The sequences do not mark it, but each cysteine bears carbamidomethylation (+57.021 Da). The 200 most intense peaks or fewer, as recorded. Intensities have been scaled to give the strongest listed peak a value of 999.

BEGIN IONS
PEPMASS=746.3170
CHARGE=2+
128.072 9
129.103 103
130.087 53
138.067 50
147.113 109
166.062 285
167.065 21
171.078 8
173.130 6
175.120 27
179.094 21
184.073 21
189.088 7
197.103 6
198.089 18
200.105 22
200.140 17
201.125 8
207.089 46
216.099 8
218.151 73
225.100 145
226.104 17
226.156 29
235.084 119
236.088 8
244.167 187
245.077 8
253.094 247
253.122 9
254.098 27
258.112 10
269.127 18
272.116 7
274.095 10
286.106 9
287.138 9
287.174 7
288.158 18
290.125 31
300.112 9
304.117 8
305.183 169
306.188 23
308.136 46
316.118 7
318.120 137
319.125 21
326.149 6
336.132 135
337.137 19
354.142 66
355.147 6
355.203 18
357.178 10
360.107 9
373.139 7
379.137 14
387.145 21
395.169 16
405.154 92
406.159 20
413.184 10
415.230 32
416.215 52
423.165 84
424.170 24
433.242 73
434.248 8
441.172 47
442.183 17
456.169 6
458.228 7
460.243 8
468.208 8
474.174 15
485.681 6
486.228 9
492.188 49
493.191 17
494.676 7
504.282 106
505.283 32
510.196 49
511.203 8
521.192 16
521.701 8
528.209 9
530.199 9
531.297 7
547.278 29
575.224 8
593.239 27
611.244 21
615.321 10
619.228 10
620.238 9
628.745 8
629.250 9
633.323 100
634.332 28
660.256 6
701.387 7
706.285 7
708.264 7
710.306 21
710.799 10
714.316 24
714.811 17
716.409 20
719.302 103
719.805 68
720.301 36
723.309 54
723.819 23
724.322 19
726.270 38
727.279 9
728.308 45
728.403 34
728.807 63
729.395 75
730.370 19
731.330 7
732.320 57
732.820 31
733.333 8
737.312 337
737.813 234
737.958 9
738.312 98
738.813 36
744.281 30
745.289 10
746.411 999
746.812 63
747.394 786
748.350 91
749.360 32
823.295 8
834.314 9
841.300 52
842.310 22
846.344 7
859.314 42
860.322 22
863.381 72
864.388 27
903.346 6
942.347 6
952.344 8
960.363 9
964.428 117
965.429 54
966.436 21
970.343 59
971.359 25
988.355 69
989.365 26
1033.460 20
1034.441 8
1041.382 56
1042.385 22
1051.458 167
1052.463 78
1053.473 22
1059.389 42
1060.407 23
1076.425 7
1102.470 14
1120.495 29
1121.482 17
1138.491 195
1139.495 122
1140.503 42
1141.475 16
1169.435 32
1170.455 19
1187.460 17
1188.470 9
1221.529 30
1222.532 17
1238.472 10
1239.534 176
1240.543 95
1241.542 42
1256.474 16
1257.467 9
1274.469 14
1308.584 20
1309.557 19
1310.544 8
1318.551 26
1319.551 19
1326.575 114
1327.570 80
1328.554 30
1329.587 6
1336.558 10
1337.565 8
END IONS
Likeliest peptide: [Formyl]-HSTSSTDDEAQSAK
Match confidence: 85%
Runners-up: -
Formula: C57H90N18O29 | Calculated mass: 1490.6121 Da | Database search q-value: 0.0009 | Precursor neutral mass: 1490.619 Da
Identified fragments: 129.103 y1-H2O, 130.087 y1-NH3, 138.067 a1, 147.113 y1, 166.062 b1, 167.065 b1 isotope, 171.078 int. ST-H2O, 189.088 int. ST, 198.089 int. QS-H2O, 200.105 int. AQ, 200.140 y2-H2O, 201.125 y2-NH3, 216.099 int. QS, 218.151 y2, 225.100 a2, 226.104 a2 isotope, 235.084 b2-H2O, 236.088 b2-H2O isotope, 245.077 int. DE, 253.094 b2, 254.098 b2 isotope, 269.127 int. AQS-H2O, 286.106 int. STD-H2O, 287.138 int. AQS, 287.174 y3-H2O, 288.158 y3-NH3, 304.117 int. STD, 305.183 y3, 306.188 y3 isotope, 316.118 int. DEA, 326.149 a3, 336.132 b3-H2O, 337.137 b3-H2O isotope, 354.142 b3, 355.147 b3 isotope, 360.107 int. DDE, 415.230 y4-H2O, 416.215 y4-NH3, 423.165 b4-H2O, 424.170 b4-H2O isotope, 433.242 y4, 434.248 y4 isotope, 441.172 b4, 485.681 b9-H2O++, 494.676 b9++, 504.282 y5, 505.283 y5 isotope, 510.196 b5-H2O, 511.203 b5-H2O isotope, 521.192 b10-H2O++, 528.209 b5, 530.199 b10++, 611.244 b6-H2O, 628.745 b12-H2O++, 629.250 b6, 633.323 y6, 634.332 y6 isotope, 726.270 b7-H2O, 727.279 b7-H2O isotope, 731.330 y7-NH3, 737.312 p-H2O++, 737.813 p-H2O++ isotope, 738.312 p-H2O++ 2nd isotope, 738.813 p-H2O++ 3rd isotope, 744.281 b7, 745.289 b7 isotope, 748.350 y7, 749.360 y7 isotope, 841.300 b8-H2O, 842.310 b8-H2O isotope, 846.344 y8-NH3, 859.314 b8, 860.322 b8 isotope, 863.381 y8, 864.388 y8 isotope, 960.363 a9, 964.428 y9, 965.429 y9 isotope, 966.436 y9 2nd isotope, 970.343 b9-H2O, 988.355 b9, 989.365 b9 isotope, 1033.460 y10-H2O, 1034.441 y10-NH3, 1041.382 b10-H2O, 1042.385 b10-H2O isotope, 1051.458 y10, 1052.463 y10 isotope, 1053.473 y10 2nd isotope, 1059.389 b10, 1138.491 y11, 1139.495 y11 isotope, 1140.503 y11 2nd isotope, 1169.435 b11-H2O, 1187.460 b11, 1188.470 b11 isotope, 1221.529 y12-H2O, 1222.532 y12-H2O isotope, 1239.534 y12, 1240.543 y12 isotope, 1241.542 y12 2nd isotope, 1256.474 b12-H2O, 1257.467 b12-H2O isotope, 1274.469 b12, 1309.557 y13-NH3, 1326.575 y13, 1327.570 y13 isotope

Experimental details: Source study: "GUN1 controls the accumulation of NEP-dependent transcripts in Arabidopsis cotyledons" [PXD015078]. The analysed material came from Arabidopsis thaliana. Conditions of this sample: strain: Col-0; genotype: wild type; material: seedlings (cotyledons); treatment: lincomycin; time: 6 days after sowing; extract: soluble protein fraction. enzyme=trypsin. Instrument of acquisition: Q Exactive.